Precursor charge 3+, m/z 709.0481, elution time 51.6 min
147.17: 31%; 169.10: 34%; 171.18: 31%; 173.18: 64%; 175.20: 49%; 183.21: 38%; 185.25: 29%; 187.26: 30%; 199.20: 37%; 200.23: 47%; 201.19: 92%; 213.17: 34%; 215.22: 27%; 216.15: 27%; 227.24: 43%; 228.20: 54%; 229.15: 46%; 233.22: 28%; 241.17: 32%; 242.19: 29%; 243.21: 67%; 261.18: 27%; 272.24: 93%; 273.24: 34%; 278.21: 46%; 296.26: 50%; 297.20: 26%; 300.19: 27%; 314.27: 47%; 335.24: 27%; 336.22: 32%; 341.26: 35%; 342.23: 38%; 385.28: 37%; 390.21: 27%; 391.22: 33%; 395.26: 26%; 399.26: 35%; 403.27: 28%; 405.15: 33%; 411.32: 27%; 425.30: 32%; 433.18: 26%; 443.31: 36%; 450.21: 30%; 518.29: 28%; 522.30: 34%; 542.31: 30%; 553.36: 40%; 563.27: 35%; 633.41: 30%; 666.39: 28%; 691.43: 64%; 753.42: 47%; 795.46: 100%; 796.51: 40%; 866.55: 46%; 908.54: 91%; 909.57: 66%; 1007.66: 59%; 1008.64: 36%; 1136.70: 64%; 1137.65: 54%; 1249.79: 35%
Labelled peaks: y1 +R = 175.20; y2 +P = 272.24; y3 +L = 385.28; y4 +H = 522.30; y7 +SGE = 795.46; y8 +L = 908.54; y9 +V = 1007.66; y10 +E = 1136.70; y11 +L = 1249.79; b2 +DG = 173.18; b3 +Y = 336.22; b4 +N = 450.21; b5 +L = 563.27; b4-NH3 = 433.18; y7 isotope = 796.51; y8 isotope = 909.57; y9 isotope = 1008.64; y10 isotope = 1137.65
Putative peptide: DGYNLISLLEVLSGEHLPR (very high)
Molecular formula: C95H153N25O30
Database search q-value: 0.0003
From protein: Microtubule-actin cross-linking factor 1 isoform X1 (LOC408779, A0A7M7MKD6)
Residues: 101-119
Organism: Apis mellifera
Measured neutral mass: 2124.122 Da
Stretches of unproven order: D1-G2, I6-L8, S13-E15

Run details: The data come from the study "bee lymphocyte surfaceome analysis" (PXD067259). organism=Apis mellifera. The sample: material: hemocytes; extract: cell-surface tryptic shaving peptides. Digestion: trypsin. Mass spectrometer: Orbitrap Exploris 240. Fragmentation method: HCD. The fragment scans are low resolution (about ±0.5 m/z).